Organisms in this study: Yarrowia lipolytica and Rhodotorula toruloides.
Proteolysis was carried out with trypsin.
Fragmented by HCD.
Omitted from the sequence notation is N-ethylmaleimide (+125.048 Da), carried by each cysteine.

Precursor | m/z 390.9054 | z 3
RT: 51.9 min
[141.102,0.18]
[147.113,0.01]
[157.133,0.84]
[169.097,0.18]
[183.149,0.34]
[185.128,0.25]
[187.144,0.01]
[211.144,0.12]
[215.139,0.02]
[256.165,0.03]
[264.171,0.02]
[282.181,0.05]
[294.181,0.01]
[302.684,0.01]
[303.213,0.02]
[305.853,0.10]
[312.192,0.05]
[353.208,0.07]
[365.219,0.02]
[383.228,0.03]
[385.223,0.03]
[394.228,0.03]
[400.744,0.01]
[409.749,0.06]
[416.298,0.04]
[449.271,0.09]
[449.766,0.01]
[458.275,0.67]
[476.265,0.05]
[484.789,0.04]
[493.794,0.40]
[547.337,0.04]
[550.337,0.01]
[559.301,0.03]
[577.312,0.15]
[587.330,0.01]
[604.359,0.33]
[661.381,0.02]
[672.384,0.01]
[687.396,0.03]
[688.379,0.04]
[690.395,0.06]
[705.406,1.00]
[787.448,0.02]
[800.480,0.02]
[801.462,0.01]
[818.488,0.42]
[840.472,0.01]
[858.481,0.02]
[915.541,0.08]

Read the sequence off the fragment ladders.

The precursor ion at m/z 390.9054 carries charge 3+, so its neutral mass is 1169.694 Da.

Here is the y series, read from the C-terminus and starting from water plus a proton (19.018):
y1 147.113: +128.095 = K
y2 303.213: +156.100 = R
y3 416.298: +113.085 = L/I
y4 547.337: +131.039 = M
y5 604.359: +57.022 = G
y6 705.406: +101.047 = T
y7 818.488: +113.082 = L/I
y8 915.541: +97.053 = P
From the final y ion to the whole peptide (MH+): 255.16 = maybe R + V; order not shown

The b ladder begins at 1.007 (a proton) and is read from the N-terminus:
b2 185.128: +184.121 = maybe A + L/I; order not shown
b3 256.165: +71.037 = A

What the steps support is [184.121 Da]APLTGMLRK; they leave the rest open. L stands for leucine or isoleucine, which have the same mass.

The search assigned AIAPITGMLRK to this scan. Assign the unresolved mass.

The gap of 184.121 is AI, calculated 184.121.
Total: 1169.695 Da calculated, 1169.694 Da from the precursor.

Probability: 99%
Assigned peaks: y1 147.113 | y2 303.213 | y3 416.298 | y4 547.337 | y5 604.359 | y5^2+ 302.684 | y6 705.406 | y6^2+ 353.208 | y7 818.488 | y7^2+ 409.749 | y8 915.541 | y8^2+ 458.275 | y8^3+ 305.853 | y9^2+ 493.794 | y10^2+ 550.337 | b2 185.128 | b3 256.165 | y5-NH3 587.330 | y6-H2O 687.396 | y6-NH3 688.379 | y7-H2O 800.480 | y7-NH3 801.462 | y7-H2O^2+ 400.744 | y8-H2O^2+ 449.271 | y8-NH3^2+ 449.766 | y9-H2O^2+ 484.789 | a2 157.133 | int AP-CO 141.102 | int AP 169.097 | int PI-CO 183.149 | int IT-CO 187.144 | int PI 211.144 | int IT 215.139 | int IAP 282.181 | int PIT-H2O 294.181 | int PIT 312.192 | int APIT 383.228